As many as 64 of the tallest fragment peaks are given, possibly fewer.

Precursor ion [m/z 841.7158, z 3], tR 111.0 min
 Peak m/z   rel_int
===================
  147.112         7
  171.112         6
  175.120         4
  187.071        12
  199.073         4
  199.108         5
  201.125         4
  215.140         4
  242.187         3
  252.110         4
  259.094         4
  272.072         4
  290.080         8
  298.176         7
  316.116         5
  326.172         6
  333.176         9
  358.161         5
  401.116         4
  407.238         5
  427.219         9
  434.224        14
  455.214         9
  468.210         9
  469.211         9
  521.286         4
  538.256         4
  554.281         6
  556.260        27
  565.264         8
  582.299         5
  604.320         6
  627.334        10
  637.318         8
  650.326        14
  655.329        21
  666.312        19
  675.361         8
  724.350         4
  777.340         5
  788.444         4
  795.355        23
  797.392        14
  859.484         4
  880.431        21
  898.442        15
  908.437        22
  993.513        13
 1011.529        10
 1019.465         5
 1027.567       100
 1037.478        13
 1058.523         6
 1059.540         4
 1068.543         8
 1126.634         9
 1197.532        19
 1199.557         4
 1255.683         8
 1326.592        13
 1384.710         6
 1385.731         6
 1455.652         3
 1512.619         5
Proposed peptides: {"VIH(cam)NEFTLGEEC(cam)ELETMTGEK": "about even, 40%", "(cam)-VIHNEFTLGEEC(cam)ELETMTGEK": "less likely, 35%"}
Measured neutral mass: 2522.126 Da
Explained peaks, assuming the first: 147.112 = y1, 316.116 = int GEE, 333.176 = y3, 407.238 = b3, 434.224 = y4, 521.286 = b4, 565.264 = y5, 650.326 = b5, 666.312 = y6, 777.340 = y7-H2O, 795.355 = y7, 797.392 = b6, 880.431 = b7-H2O, 898.442 = b7, 908.437 = y8, 993.513 = b8-H2O, 1011.529 = b8, 1019.465 = y9-H2O, 1037.478 = y9, 1068.543 = b9, 1512.619 = y13

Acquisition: The biological source of the sample is Rattus norvegicus. Recorded for this sample: strain: Sprague-Dawley; material: liver; treatment: none (standard diet alone); dose: 0 mg/kg body weight; medium: standard diet; time: 12 weeks. Cleavage enzyme: trypsin. The fragmentation method was HCD, and the measurements were made on Q Exactive.